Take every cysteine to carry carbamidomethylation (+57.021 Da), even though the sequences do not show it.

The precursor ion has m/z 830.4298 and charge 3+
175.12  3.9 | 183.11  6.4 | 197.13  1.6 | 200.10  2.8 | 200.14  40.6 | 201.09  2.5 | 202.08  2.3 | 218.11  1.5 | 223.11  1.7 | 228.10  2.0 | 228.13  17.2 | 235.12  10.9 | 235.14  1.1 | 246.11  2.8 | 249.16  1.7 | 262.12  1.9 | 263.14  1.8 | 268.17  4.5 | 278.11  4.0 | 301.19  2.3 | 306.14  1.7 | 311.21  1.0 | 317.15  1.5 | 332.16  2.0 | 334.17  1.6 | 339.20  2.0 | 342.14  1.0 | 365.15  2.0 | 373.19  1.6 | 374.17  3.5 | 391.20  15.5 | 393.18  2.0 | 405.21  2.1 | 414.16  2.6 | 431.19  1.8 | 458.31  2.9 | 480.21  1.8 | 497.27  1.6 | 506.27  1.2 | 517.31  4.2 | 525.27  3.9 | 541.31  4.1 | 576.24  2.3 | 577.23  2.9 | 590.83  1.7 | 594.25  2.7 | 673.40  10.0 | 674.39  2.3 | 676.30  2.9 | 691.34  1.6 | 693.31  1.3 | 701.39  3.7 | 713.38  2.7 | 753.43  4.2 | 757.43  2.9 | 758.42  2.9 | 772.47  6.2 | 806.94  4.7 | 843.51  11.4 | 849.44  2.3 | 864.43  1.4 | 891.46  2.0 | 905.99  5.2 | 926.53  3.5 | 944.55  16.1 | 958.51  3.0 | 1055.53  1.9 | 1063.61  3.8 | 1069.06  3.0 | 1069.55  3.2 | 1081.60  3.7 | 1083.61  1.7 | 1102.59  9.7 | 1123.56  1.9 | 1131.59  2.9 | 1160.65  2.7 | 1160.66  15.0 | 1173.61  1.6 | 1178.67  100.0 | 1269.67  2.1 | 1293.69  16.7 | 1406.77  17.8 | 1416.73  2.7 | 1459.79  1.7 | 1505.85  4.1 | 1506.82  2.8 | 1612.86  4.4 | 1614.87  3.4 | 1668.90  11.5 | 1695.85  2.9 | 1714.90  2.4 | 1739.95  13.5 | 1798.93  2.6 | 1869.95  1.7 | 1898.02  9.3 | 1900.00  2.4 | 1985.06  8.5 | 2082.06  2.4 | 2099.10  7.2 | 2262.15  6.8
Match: NLYNSSAAYVLDPHTAVGVAASLR [high]
Share of listed intensity explained: 73% | Backbone bonds with an ion: 18 of 23 | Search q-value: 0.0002 | Order not fixed by the main ion series: N1-L2, G18-V19, A20-L23
Identified fragments: 175.12 y1+ | 200.14 a2+ | 202.08 internal NS | 228.10 internal SSA-H2O | 228.13 b2+ | 235.12 internal PH | 235.14 internal YV-CO | 246.11 internal SSA | 263.14 internal YV | 278.11 internal YN | 306.14 internal AAY | 317.15 internal SSAA | 334.17 internal AYV | 365.15 internal YNS | 373.19 b3-H2O+ | 374.17 b3-NH3+ | 391.20 b3+ | 393.18 internal SAAY | 405.21 internal AAYV | 517.31 y5+ | 541.31 y11++ | 673.40 y7+ | 753.43 y15++ | 772.47 y8+ | 843.51 y9+ | 905.99 y18++ | 926.53 y10-H2O+ | 944.55 y10+ | 1063.61 y11-H2O+ | 1081.60 y11+ | 1131.59 y22++ | 1160.66 y12-H2O+ | 1178.67 y12+ | 1293.69 y13+ | 1406.77 y14+ | 1505.85 y15+ | 1668.90 y16+ | 1739.95 y17+ | 1898.02 y19+ | 1985.06 y20+ | 2082.06 y21-NH3+ | 2099.10 y21+ | 2262.15 y22+

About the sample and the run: Taxonomy: Verticillium dahliae JR2. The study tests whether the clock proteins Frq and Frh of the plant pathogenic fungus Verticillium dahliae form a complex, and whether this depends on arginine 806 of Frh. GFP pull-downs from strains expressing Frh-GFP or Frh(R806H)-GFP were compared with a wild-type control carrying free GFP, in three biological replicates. Recorded for this sample: strain: JR2; material: mycelium; medium: simulated xylem medium; time: 2 days; extract: GFP pull-down eluate. Peptides were produced with trypsin as the protease. MS instrument: Q Exactive HF. Charge deconvolution was applied to those fragments whose charge was readable.